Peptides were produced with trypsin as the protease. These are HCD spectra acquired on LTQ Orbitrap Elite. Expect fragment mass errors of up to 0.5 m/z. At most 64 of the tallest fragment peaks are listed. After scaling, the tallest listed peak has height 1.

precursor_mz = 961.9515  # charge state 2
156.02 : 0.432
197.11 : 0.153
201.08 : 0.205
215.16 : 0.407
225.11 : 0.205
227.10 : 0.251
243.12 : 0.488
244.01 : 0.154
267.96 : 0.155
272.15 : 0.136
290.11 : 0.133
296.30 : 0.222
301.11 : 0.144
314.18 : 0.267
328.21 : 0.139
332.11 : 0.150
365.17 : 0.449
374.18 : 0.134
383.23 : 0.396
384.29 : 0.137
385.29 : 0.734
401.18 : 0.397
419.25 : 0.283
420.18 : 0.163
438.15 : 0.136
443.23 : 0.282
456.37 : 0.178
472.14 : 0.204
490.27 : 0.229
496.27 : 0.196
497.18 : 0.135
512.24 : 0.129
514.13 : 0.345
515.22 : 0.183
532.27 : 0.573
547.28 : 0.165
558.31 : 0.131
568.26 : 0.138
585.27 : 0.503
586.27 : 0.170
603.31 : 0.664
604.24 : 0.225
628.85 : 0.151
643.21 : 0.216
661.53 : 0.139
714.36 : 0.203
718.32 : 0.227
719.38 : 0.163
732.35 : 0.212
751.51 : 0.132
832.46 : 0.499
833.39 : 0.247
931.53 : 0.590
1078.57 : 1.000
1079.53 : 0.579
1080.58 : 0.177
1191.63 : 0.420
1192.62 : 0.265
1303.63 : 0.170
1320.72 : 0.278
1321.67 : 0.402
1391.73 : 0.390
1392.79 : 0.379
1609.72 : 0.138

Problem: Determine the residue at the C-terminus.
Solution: Histidine, i.e. H.

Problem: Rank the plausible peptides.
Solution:
* ELASMAEIFVNDAFGTAH: 0.99

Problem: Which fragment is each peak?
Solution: 156.02: y1, 215.16: a2, 225.11: b2-H2O, 227.10: y2, 243.12: b2, 296.30: b3-H2O, 314.18: b3, 328.21: y3, 383.23: b4-H2O, 384.29: b4-H2O+i, 385.29: y4, 401.18: b4, 532.27: y5 or b5, 585.27: b6-H2O, 586.27: b6-H2O+i, 603.31: y6 or b6, 714.36: b7-H2O, 718.32: y7, 732.35: b7, 832.46: y8, 833.39: y8+i, 931.53: y9, 1078.57: y10, 1079.53: y10+i, 1191.63: y11, 1192.62: y11+i, 1303.63: b12-NH3 or y12-NH3, 1320.72: y12 or b12, 1391.73: y13, 1392.79: y13+i, 1609.72: y15

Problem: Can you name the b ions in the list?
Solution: b2, b3, b4 and b7.

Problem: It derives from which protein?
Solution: Multifunctional fusion protein (tpiA, B8I4U5, Ruminiclostridium cellulolyticum), residues 137 to 154.